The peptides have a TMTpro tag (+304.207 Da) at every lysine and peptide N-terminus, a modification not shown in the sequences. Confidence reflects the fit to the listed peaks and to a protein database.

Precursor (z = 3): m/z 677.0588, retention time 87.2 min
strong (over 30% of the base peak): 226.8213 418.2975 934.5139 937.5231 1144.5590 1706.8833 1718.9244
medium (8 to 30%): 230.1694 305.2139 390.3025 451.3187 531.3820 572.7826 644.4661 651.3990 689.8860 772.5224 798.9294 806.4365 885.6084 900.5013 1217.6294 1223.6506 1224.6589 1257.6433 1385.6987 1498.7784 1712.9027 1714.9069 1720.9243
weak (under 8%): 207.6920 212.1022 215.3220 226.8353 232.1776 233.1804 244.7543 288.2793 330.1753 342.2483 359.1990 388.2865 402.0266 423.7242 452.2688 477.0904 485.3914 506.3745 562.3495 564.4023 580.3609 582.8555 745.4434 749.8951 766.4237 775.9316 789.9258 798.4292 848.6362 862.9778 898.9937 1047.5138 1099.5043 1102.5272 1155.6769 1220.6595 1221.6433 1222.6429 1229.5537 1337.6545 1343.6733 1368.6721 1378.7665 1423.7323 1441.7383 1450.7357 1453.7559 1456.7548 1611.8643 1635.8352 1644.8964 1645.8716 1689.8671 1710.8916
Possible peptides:
- ILIQLPGMADAEK with a sodium ion in place of a proton (+21.982 Da); the site is not settled - 0.90
Protein's organism: Bdellovibrio bacteriovorus; Precursor neutral mass: 2028.155 Da
Fragment matches:
451.32,y1
580.36,y2
651.40,y3
1047.51,y7
1144.56,y8
572.78,y8(2+)
1257.64,y9
1385.70,y10
1498.78,y11
749.90,y11(2+)
1611.86,y12
806.44,y12(2+)
418.30,b1
531.38,b2
644.47,b3
772.52,b4
885.61,b5
1378.77,b10
562.35,y2-H2O
1368.67,y10-NH3
390.30,a1
305.21,intact tag

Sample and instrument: Proteins were cut into peptides with trypsin. Spectra from Orbitrap Fusion Lumos.